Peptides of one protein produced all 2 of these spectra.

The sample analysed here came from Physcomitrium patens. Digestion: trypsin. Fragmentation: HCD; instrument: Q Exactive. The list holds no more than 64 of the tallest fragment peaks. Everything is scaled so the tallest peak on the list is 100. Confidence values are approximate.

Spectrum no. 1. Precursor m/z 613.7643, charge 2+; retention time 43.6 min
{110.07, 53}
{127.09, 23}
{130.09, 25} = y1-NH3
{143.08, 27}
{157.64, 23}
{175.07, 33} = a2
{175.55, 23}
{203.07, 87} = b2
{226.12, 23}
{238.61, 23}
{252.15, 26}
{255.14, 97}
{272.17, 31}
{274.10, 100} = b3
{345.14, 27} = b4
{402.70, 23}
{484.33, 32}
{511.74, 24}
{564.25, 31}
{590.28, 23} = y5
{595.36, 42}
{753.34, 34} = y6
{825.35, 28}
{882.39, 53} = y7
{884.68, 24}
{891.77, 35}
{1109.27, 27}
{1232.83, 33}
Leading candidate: SDAAEYAQEDK
Certainty: 0.99

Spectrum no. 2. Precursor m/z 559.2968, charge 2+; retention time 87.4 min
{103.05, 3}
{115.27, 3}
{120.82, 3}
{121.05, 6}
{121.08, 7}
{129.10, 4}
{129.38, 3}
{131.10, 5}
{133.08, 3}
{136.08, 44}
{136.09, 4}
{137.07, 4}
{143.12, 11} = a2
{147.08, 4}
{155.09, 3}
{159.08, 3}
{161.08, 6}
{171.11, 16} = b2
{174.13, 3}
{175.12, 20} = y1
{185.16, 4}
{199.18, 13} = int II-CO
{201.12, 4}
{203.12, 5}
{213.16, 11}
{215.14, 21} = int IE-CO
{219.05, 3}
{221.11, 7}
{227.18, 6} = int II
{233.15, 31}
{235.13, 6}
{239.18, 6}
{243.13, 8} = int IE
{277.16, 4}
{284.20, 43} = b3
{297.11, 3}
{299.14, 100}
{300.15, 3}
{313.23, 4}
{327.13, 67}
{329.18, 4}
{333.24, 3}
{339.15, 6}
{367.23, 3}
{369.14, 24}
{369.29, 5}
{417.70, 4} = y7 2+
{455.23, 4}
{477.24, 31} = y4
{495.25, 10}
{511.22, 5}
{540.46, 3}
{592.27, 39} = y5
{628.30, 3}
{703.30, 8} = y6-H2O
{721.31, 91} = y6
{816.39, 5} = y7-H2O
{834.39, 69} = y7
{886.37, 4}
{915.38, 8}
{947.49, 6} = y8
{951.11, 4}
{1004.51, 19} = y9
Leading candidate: LGIIEDTSNR
Certainty: 0.99

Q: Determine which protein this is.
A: Endoplasmin homolog (LOC112291538, A9SVT7).

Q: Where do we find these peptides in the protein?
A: SDAAEYAQEDK (265-275), LGIIEDTSNR (528-537).

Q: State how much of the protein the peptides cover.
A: That is 21 of 849 residues, so 2%.